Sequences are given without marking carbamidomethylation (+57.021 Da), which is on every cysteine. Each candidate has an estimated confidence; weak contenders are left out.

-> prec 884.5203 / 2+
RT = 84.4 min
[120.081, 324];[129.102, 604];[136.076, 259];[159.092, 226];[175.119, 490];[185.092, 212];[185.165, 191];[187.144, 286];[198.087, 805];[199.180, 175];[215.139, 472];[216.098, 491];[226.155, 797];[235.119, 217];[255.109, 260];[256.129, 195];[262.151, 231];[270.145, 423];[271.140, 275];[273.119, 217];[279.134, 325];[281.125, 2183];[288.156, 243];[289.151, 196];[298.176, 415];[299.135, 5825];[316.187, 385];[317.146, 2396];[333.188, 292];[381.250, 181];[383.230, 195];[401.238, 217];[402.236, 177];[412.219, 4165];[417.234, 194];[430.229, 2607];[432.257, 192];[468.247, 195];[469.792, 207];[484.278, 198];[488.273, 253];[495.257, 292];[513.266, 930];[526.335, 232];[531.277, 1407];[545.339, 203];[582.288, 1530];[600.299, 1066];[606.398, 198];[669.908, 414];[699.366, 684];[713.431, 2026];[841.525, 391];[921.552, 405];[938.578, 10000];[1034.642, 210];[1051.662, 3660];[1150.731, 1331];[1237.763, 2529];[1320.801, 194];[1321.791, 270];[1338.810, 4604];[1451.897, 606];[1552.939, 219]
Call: [Carbamyl]-ATTITSVLPKPALVASR, probability 99%
Cleavages seen: 14 of 16
Protein match: Carbamoyl-phosphate synthase [ammonia], mitochondrial (CPS1, P31327)
Location: 403-419
Taxon: Homo sapiens
Observed mass: 1767.026 Da
Stretches of unproven order: A1-T2, P11-A12
Matched peaks:
mz,ion
175.119,y1
187.144,TI-CO internal
198.087,b2-H2O
215.139,TI internal
216.098,b2
226.155,PK internal
262.151,y2
270.145,TSV-H2O internal
288.156,TSV internal
289.151,a3
298.176,TTI-H2O internal
299.135,b3-H2O
316.187,TTI internal
317.146,b3
333.188,y3
381.250,PALV internal
401.238,ITSV internal
402.236,a4
412.219,b4-H2O
417.234,TTIT internal
430.229,b4
432.257,y4
469.792,y9++
513.266,b5-H2O
526.335,y10++
531.277,b5
545.339,y5
600.299,b6-H2O
606.398,PKPALV internal
669.908,y13++
699.366,b7-H2O
713.431,y7
841.525,y8
921.552,y9-NH3
938.578,y9
1034.642,y10-NH3
1051.662,y10
1150.731,y11
1237.763,y12
1320.801,y13-H2O
1321.791,y13-NH3
1338.810,y13
1451.897,y14
1552.939,y15

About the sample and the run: Sample origin: Homo sapiens. The sample: clinical group: histologically normal; time: fetal; material: liver; extract: basic reversed-phase peptide fractionation; method: basic reversed-phase fractionation, LTQ Orbitrap Elite; fraction: 02. enzyme=trypsin. Frag. method: HCD.